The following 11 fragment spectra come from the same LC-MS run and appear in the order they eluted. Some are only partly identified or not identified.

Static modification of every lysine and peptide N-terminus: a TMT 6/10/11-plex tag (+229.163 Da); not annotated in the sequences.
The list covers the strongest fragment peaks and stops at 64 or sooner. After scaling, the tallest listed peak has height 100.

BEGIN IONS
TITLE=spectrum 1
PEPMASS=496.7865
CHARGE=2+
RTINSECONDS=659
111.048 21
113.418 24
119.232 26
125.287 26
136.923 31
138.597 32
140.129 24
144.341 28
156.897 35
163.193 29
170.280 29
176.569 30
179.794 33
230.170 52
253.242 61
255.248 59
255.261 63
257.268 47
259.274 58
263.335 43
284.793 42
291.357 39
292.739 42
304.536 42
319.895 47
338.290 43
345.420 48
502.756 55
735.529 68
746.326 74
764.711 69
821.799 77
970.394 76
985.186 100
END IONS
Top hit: unassigned
Measured neutral mass: 991.558 Da

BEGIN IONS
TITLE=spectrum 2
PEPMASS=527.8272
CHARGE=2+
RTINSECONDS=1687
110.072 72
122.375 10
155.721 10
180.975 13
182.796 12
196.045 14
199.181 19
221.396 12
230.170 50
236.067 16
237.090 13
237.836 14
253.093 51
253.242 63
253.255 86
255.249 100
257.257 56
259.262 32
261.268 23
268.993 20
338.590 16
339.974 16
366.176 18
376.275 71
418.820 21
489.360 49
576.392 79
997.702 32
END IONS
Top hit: no reliable match
Measured neutral mass: 1053.640 Da

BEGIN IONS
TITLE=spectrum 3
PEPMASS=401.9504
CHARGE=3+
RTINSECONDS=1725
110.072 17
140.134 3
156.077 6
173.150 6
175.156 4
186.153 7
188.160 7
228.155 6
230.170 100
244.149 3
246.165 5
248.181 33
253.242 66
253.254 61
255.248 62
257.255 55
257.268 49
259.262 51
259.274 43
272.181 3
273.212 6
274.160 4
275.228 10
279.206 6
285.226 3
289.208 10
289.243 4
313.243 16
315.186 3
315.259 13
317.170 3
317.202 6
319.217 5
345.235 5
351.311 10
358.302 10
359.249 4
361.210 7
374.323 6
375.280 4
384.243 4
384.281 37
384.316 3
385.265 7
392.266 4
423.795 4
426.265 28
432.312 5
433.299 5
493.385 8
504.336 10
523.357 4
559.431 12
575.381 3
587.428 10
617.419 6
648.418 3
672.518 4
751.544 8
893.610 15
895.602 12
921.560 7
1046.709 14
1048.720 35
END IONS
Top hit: none found
Measured neutral mass: 1202.829 Da

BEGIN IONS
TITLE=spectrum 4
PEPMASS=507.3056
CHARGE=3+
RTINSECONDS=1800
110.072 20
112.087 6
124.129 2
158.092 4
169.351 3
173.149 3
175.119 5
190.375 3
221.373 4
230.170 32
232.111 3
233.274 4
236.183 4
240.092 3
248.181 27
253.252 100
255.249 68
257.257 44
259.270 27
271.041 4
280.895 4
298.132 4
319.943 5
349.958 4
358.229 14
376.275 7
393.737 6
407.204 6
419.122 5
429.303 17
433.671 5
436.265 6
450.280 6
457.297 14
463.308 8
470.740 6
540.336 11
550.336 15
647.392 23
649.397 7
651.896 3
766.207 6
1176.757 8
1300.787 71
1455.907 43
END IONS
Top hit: QVM[+15.9949]IRPSSK
Confidence in the match: 0.90
Molecular formula: C60[13C]8H120N16[15N]2O18S
Precursor mass error: -0.5 ppm
Matched intensity: 24%
Backbone bonds with an ion: 6 of 8
Measured neutral mass: 1518.895 Da
Order not shown by the fragments: M3-R5
Fragment ions: imm. R-NH3 at 112.087, tag ion at 230.170, b1 at 358.229, y1 at 376.275, y5-NH3++ at 393.737, a2 at 429.303, y6-NH3++ at 450.280, b2 at 457.297, y2 at 463.308, b3-CH4SO at 540.336, y3 at 550.336, y4 at 647.392

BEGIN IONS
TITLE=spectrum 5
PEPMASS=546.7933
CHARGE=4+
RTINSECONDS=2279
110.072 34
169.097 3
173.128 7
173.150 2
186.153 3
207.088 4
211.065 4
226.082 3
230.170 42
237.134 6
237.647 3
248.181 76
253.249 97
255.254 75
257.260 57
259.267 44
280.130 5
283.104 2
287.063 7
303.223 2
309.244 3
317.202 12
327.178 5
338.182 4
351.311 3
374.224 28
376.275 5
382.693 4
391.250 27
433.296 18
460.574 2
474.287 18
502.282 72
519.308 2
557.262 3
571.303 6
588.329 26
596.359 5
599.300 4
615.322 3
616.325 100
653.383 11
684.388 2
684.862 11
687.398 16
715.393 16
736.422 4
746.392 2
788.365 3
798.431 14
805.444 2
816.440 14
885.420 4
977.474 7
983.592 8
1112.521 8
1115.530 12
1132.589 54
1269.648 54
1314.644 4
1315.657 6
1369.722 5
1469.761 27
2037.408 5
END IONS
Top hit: unknown
Measured neutral mass: 2183.144 Da

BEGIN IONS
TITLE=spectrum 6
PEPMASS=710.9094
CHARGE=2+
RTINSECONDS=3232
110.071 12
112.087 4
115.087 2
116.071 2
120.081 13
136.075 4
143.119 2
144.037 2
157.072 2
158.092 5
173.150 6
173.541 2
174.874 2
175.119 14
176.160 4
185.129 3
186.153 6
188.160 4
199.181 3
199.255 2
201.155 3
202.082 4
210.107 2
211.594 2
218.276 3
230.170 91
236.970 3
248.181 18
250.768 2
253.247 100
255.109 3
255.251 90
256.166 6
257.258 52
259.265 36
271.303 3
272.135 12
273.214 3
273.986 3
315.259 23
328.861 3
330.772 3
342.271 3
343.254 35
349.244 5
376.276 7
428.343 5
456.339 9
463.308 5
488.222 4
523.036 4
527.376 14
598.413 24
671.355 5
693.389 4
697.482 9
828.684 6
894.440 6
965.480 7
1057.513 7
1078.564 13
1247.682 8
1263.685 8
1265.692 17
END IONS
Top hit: IIAAVNSSFNR
Confidence in the match: 0.85
Alternative assignments: another sequence or form - 0.15
Molecular formula: C60[13C]4H106N17[15N]O18
Precursor mass error: +0.4 ppm
Matched intensity: 38%
Backbone bonds with an ion: 6 of 10
Measured neutral mass: 1419.804 Da
Order not shown by the fragments: N6-N10
Fragment ions: imm. R-NH3 at 112.087, imm. F at 120.081, y1-NH3 at 158.092, y1 at 175.119, tag ion at 230.170, internal-IAA at 256.166, y2-NH3 at 272.135, a1 at 315.259, b1 at 343.254, a2 at 428.343, b2 at 456.339, b3 at 527.376, b4 at 598.413, b5 at 697.482, y8 at 894.440, y9 at 965.480, y10 at 1078.564

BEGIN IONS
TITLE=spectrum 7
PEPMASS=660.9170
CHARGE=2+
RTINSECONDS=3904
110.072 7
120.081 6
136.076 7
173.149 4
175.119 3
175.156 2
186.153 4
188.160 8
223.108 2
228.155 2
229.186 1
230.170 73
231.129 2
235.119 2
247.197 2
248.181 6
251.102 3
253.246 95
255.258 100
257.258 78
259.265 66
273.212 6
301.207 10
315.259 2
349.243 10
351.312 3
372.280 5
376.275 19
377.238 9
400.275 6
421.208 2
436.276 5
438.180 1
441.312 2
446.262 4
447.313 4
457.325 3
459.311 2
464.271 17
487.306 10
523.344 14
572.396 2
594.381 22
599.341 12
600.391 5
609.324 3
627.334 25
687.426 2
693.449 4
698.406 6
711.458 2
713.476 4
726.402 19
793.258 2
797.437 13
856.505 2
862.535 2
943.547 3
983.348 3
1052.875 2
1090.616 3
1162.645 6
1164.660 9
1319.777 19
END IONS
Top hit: no reliable match
Measured neutral mass: 1319.819 Da
A peptide near this m/z would explain some peaks: FSYVAFK (2+), giving y1 at 376.275, b2 at 464.271, y2 at 523.344, y3 at 594.381, b3 at 627.334, y4 at 693.449, b4 at 726.402, b5 at 797.437, y6 at 943.547

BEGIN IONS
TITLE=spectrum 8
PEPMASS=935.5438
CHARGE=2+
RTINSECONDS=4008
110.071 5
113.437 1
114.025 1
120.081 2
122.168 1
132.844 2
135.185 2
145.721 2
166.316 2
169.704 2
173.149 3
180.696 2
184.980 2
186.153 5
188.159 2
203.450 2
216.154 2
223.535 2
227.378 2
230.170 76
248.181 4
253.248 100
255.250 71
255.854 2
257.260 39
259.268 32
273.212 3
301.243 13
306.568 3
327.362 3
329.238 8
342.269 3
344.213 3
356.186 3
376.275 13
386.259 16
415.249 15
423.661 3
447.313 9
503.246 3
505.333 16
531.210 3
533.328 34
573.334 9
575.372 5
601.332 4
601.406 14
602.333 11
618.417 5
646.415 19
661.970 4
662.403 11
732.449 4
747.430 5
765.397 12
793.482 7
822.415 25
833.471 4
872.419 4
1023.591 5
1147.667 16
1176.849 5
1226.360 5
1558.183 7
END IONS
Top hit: VGFIFTQSVSQAK
Confidence in the match: 0.98
Molecular formula: C81[13C]8H142N18[15N]2O23
Precursor mass error: -1.9 ppm
Matched intensity: 33%
Backbone bonds with an ion: 9 of 12
Measured neutral mass: 1869.073 Da
Order not shown by the fragments: T6-V9
Fragment ions: imm. F at 120.081, tag ion at 230.170, a1 at 301.243, b1 at 329.238, y1 at 376.275, b2 at 386.259, y2 at 447.313, a3 at 505.333, b3 at 533.328, y3 at 575.372, a4 at 618.417, b4 at 646.415, y4 at 662.403, b5 at 793.482

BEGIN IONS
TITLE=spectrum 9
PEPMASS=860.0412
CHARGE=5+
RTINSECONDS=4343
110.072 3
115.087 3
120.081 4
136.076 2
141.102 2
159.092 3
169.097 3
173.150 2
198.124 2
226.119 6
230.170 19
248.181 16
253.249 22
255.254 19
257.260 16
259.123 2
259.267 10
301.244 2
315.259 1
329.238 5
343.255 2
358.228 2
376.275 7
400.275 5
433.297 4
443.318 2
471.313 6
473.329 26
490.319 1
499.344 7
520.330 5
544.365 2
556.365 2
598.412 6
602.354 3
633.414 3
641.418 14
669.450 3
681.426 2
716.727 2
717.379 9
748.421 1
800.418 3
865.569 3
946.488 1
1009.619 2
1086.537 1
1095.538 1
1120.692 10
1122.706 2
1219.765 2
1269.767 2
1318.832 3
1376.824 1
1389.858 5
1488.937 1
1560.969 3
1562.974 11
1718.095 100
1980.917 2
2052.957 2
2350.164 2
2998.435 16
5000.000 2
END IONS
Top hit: no confident match
Measured neutral mass: 4295.170 Da

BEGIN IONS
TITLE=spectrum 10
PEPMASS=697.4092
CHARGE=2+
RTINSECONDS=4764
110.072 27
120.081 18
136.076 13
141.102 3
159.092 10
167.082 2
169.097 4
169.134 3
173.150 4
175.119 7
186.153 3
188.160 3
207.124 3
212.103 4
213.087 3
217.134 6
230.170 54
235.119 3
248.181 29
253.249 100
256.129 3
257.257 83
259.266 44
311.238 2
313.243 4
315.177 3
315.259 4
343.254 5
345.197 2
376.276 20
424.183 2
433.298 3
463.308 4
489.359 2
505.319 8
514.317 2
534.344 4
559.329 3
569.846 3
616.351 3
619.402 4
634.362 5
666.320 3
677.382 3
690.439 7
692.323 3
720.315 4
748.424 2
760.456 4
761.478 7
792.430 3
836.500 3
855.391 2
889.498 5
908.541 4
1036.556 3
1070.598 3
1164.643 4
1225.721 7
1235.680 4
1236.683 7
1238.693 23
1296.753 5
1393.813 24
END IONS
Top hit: not identified
Measured neutral mass: 1392.804 Da

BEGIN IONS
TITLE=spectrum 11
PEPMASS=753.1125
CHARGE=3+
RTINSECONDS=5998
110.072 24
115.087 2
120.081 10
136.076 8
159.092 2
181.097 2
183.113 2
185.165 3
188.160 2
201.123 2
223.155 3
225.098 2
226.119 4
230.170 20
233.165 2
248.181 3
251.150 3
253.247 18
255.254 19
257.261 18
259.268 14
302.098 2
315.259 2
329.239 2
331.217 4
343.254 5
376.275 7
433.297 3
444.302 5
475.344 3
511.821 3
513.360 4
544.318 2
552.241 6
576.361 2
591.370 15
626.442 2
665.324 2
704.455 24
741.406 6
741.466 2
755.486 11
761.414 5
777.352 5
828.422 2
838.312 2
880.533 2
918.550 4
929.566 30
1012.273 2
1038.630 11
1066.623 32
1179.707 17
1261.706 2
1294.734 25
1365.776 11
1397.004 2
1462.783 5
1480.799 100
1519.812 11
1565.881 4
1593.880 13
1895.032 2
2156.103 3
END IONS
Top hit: no peptide assigned
Measured neutral mass: 2256.316 Da

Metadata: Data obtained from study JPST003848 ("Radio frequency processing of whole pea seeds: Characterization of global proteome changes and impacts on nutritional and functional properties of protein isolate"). The sample was sourced from Lathyrus oleraceus subsp. oleraceus. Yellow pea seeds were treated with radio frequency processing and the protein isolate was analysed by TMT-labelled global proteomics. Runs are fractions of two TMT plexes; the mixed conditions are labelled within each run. Protein isolate from pea seeds, TMT labelling, fractionation into 8 fractions per plex, LC-MS/MS on Q Exactive. Experimental condition: material: seed protein isolate. Peptides were produced with trypsin as the protease. For these measurements the instrument was Q Exactive.